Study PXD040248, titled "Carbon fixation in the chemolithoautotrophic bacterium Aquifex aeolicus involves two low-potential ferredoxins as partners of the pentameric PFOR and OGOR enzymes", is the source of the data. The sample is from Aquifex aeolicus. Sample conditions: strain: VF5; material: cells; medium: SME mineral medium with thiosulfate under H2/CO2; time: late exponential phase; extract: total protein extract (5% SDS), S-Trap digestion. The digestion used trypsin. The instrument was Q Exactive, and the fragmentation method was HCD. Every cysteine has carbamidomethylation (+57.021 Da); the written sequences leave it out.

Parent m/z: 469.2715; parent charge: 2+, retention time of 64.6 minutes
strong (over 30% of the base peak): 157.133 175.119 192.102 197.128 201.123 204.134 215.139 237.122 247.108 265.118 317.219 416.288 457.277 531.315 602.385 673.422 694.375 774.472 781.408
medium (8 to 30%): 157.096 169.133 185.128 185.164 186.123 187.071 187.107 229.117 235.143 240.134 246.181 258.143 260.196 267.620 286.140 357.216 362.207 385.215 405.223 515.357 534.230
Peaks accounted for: 204.134 y2, 317.219 y3, 416.288 y4, 515.357 y5, 602.385 y6, 673.422 y7, 774.472 y8, 265.118 b2, 186.123 y2-18, 187.107 y2-17, 247.108 b2-18, 237.122 a2, 240.134 internal ASV-18, 258.143 internal ASV, 357.216 internal ASVV
Leading candidate: YTASVVLGK [99%]
Modified residues: none | Theoretical neutral mass: 936.5280 Da | Bonds covered: 7 of 8 | Taxon: Aquifex aeolicus | Measured neutral mass: 936.528 Da | Order taken from the database: G8-K9